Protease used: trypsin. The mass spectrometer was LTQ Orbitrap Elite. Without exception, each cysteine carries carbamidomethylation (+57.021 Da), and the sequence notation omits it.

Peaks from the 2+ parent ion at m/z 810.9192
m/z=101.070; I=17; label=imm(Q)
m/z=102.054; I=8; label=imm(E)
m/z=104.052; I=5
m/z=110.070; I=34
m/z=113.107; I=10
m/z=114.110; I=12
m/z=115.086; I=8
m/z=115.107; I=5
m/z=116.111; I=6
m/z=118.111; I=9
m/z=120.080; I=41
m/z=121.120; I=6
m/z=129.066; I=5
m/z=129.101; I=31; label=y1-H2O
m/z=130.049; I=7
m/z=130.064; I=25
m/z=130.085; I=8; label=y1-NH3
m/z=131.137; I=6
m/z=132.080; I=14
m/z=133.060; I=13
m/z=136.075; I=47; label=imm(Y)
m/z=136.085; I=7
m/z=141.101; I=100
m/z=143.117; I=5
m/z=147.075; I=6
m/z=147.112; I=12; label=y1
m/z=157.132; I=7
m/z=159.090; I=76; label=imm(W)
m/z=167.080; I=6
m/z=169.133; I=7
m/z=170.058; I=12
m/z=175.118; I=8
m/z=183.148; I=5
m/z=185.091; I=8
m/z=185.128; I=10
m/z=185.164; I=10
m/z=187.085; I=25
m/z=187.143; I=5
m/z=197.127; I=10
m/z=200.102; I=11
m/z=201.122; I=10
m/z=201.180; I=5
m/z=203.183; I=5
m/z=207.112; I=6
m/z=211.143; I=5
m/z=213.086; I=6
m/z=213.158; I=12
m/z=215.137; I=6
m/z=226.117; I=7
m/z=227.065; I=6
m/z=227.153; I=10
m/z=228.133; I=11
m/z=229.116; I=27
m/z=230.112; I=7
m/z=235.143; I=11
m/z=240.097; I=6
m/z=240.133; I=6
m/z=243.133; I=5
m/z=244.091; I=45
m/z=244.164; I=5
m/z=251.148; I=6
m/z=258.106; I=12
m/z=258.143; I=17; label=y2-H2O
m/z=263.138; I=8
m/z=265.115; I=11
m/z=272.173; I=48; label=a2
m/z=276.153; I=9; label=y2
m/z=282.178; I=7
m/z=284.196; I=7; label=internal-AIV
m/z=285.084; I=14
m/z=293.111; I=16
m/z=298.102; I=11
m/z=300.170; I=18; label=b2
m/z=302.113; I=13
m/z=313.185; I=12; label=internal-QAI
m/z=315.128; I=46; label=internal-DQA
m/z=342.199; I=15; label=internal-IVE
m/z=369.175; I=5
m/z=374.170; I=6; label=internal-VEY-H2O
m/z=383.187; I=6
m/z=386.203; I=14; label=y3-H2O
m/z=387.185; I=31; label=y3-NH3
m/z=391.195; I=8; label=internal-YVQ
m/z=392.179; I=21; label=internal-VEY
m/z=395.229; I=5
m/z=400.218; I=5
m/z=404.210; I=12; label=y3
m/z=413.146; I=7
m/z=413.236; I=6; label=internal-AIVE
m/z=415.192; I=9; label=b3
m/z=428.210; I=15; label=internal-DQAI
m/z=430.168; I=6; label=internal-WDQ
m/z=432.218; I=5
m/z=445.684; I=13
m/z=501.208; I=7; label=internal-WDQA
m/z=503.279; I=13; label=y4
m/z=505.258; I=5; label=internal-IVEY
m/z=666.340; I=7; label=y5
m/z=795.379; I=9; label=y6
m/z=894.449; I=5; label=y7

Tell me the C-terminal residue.
K, lysine.

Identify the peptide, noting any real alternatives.
LWDQAIVEYVQEK (0.99)

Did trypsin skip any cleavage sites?
The peptide contains none.

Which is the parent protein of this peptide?
Fructose-1,6-bisphosphatase (CSKR_102723, A0A8T1LTZ9, Clonorchis sinensis), residues 229 to 241.

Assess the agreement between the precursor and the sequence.
The m/z calculates to 810.9170, so the error is +2.7 ppm.

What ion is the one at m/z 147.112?
m/z 147.112 represents y1, namely the last residue (K), charge 1+.